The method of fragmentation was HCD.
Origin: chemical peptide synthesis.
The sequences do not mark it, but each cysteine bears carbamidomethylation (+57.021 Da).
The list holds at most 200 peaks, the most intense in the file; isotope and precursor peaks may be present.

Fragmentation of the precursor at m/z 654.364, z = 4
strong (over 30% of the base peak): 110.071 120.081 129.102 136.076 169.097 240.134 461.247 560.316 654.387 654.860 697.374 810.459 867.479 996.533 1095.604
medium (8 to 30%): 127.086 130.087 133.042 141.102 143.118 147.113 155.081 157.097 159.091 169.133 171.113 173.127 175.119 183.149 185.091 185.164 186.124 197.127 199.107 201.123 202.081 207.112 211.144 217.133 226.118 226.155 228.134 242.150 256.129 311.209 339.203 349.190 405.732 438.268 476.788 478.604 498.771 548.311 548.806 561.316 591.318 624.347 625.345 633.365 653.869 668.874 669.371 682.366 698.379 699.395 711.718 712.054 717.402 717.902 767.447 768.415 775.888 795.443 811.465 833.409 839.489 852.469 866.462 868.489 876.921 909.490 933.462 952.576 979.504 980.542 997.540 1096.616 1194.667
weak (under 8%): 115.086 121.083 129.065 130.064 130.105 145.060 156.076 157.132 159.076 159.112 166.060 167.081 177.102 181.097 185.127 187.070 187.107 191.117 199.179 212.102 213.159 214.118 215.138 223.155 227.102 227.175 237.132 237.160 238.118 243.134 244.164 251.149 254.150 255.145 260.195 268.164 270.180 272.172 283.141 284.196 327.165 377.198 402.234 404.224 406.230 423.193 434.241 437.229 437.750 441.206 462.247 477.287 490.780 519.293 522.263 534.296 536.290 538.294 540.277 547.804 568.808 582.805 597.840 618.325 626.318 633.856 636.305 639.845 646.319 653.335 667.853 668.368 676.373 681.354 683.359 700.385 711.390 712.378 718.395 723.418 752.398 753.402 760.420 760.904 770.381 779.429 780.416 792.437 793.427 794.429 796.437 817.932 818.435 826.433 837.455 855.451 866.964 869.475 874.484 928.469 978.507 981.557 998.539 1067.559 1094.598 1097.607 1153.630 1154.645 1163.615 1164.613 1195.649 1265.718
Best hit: GKPRLGGGSGLGGSPAAVVWLHVGATGR - 0.99
Modified residues: none
Monoisotopic mass: 2613.4252 Da
Intensity explained: 54%
Backbone bonds with an ion: 18 of 27
What each peak is:
ion	m/z
imm(H)	110.071
GA internal	129.065
VG-CO internal	129.102
VG-CO internal iso1	130.105
LG-CO internal	143.118
GS internal	145.060
VG internal	157.097
TG internal	159.076
imm(W)	159.091
SP-H2O internal	167.081
b2-NH3	169.097
LG internal	171.113
y1	175.119
SP internal	185.091
b2	186.124
GGS internal	202.081
LH-CO internal	223.155
KP internal	226.155
LGG internal	228.134
HV internal	237.132
SPA-H2O internal	238.118
PAA internal	240.134
AAV internal	242.150
LH internal	251.149
SPA internal	256.129
AVV internal	270.180
SPAA internal	327.165
PAAV internal	339.203
y7++	349.190
y4	404.224
b9++	405.732
b9++ iso1	406.230
b10++	434.241
WLH internal	437.229
PAAVV internal	438.268
y5	461.247
y5 iso1	462.247
y14+++	478.604
b11++	490.780
y9++	498.771
b12++	519.293
b13++	547.804
y10++	548.311
y6	560.316
y6 iso1	561.316
b14-NH3++	582.805
b14++	591.318
y11++	597.840
y12-H2O++	624.347
y12++	633.365
b15++	639.845
y13++	668.874
y13++ iso1	669.371
y7	697.374
y7 iso1	698.379
y14++	717.402
y14++ iso1	717.902
b8	723.418
y15-NH3++	752.398
b18++	760.420
y16-H2O++	780.416
b9-H2O	792.437
b9-NH3	793.427
b9-NH3 iso1	794.429
b9	810.459
b9 iso1	811.465
y17++	817.932
y17++ iso1	818.435
a10	839.489
b10	867.479
b10 iso1	868.489
y18++	874.484
y9-NH3	979.504
y9	996.533
y9 iso1	997.540
y9 iso2	998.539
b13	1094.598
y10	1095.604
y10 iso1	1096.616
b14-H2O	1163.615
b14-NH3	1164.613
y11	1194.667
y12	1265.718